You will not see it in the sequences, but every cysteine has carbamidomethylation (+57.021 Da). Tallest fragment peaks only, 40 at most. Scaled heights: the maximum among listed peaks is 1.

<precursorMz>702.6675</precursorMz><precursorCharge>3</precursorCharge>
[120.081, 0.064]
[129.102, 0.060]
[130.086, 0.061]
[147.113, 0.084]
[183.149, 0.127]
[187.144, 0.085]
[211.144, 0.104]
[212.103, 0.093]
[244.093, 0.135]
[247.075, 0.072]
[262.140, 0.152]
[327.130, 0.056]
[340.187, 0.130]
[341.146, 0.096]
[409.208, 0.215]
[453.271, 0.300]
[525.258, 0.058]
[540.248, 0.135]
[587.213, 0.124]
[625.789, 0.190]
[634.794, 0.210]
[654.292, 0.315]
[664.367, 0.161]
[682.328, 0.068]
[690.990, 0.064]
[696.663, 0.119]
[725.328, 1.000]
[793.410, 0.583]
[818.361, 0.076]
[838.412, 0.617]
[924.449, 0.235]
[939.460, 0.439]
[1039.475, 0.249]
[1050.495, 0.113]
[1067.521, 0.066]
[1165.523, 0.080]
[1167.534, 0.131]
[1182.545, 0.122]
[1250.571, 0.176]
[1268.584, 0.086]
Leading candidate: LPIEPNEMDQTLANMFDK (95%)
Monoisotopic mass: 2104.9809 Da
Precursor mass error: -0.1 ppm
Intensity explained: 91%
Cleavages seen: 14 of 17
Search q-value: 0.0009
From protein: Condensin complex subunit dpy-26 (dpy-26, G5EGE9)
Residues: 466-483
Protein's organism: Caenorhabditis elegans
Fragment assignments: y6 = 725.33 | y7 = 838.41 | b7 = 793.41 | y8 = 939.46 | y5 = 654.29 | b4 = 453.27 | b9 = 1039.48 | b8 = 924.45 | y3 = 409.21 | b11-18 = 1250.57 | b6 = 664.37 | y2 = 262.14 | int NE = 244.09 | y4 = 540.25 | b10 = 1167.53 | int PIE = 340.19 | a2 = 183.15 | int PNEMD = 587.21 | y10 = 1182.55 | precursor-18^3+ = 696.66 | y9-17 = 1050.50 | b2 = 211.14 | int EPN = 341.15 | int PN = 212.10 | b11 = 1268.58 | y1 = 147.11 | y10-17 = 1165.52 | y14-18^2+ = 818.36 | int MD = 247.08 | y9 = 1067.52 | imm. F = 120.08 | y1-17 = 130.09 | y1-18 = 129.10 | y9-18^2+ = 525.26

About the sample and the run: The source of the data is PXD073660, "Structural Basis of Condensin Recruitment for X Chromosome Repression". Taxon: Caenorhabditis elegans. The sample: treatment: BS3 cross-linking; dose: 0.5 mM BS3; extract: in-gel trypsin digest of cross-linked bands. The proteins underwent trypsin digestion. Instrument for these spectra: Orbitrap Ascend.